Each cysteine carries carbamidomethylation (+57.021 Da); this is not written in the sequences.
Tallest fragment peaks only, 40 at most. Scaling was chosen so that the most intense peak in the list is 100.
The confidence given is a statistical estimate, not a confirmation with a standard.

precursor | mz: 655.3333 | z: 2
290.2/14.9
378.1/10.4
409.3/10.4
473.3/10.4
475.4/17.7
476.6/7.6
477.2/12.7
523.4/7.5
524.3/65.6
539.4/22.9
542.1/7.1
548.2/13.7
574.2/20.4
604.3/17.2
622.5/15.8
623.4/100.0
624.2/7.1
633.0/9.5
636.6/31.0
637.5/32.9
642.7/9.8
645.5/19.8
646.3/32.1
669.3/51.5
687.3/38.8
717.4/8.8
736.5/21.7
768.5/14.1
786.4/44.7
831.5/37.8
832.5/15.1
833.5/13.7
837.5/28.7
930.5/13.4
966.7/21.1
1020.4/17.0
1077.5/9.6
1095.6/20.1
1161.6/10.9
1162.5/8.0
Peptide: DVEETIVDLDR(+6.02) - 99%
Modified residues: a heavy SILAC label on R11
Molecular formula: C48[13C]6H90N14O23
Theoretical neutral mass: 1308.6505 Da
Backbone bonds with an ion: 7 of 10
Protein: t-SNARE affecting a late Golgi compartment protein 1 (TLG1, Q03322)
Position in protein: 47-57
Precursor neutral mass: 1308.652 Da
Assigned peaks:
290.2/14.9 <unassigned>
378.1/10.4 <unassigned>
409.3/10.4 <y3>
473.3/10.4 <b4>
475.4/17.7 <unassigned>
476.6/7.6 <unassigned>
477.2/12.7 <unassigned>
523.4/7.5 <unassigned>
524.3/65.6 <y4>
539.4/22.9 <unassigned>
542.1/7.1 <unassigned>
548.2/13.7 <unassigned>
574.2/20.4 <b5>
604.3/17.2 <unassigned>
622.5/15.8 <unassigned>
623.4/100.0 <y5>
624.2/7.1 <unassigned>
633.0/9.5 <unassigned>
636.6/31.0 <unassigned>
637.5/32.9 <unassigned>
642.7/9.8 <unassigned>
645.5/19.8 <unassigned>
646.3/32.1 <prec-H2O++>
669.3/51.5 <b6-H2O>
687.3/38.8 <b6>
717.4/8.8 <unassigned>
736.5/21.7 <y6>
768.5/14.1 <b7-H2O>
786.4/44.7 <b7>
831.5/37.8 <unassigned>
832.5/15.1 <unassigned>
833.5/13.7 <unassigned>
837.5/28.7 <y7>
930.5/13.4 <unassigned>
966.7/21.1 <y8>
1020.4/17.0 <unassigned>
1077.5/9.6 <unassigned>
1095.6/20.1 <y9>
1161.6/10.9 <unassigned>
1162.5/8.0 <unassigned>

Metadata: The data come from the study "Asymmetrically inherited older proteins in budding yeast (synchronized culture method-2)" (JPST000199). The sample originates from Saccharomyces cerevisiae. Sample details: run type: fraction series; material: mother cells; time: one synchronized cell cycle from virgin G1 cells; fraction: 1. Peptides were generated by digestion with trypsin. Analysis was carried out on LTQ Orbitrap. Low-resolution MS/MS; allow 0.5 m/z on fragment masses.